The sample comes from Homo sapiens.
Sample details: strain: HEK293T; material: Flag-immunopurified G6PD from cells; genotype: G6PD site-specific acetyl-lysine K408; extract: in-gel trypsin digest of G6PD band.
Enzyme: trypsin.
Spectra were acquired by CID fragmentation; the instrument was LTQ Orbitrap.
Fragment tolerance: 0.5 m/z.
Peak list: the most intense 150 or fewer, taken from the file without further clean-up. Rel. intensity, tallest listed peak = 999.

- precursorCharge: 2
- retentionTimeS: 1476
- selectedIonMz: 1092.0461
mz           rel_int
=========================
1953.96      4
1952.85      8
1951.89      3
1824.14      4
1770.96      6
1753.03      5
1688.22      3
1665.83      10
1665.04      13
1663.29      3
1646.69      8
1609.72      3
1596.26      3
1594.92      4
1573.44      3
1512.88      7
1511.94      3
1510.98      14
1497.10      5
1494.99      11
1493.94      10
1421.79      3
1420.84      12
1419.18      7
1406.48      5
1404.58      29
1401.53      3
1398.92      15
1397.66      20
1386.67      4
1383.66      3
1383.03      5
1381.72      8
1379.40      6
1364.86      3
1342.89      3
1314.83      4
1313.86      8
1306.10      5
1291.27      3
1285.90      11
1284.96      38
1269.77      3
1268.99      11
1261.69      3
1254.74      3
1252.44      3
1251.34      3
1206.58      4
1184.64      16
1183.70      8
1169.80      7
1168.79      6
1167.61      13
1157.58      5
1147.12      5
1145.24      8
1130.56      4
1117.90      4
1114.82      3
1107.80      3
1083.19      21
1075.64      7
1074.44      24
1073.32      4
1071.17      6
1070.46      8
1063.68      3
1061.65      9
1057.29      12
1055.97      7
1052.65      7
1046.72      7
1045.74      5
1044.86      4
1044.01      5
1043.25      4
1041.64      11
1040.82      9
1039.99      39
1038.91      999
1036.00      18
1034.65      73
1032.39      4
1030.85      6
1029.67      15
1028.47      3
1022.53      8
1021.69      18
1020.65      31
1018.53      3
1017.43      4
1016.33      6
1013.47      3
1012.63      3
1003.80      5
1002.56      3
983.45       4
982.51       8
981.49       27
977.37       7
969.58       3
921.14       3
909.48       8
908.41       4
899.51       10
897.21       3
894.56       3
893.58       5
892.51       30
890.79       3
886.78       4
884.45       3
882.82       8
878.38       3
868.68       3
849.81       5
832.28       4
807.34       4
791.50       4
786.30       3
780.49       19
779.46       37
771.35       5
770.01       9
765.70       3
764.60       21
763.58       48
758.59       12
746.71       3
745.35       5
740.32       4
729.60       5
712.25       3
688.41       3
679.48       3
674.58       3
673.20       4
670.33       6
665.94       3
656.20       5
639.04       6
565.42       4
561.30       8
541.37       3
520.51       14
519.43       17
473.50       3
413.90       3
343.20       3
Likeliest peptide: no confident match
Neutral mass: 2182.078 Da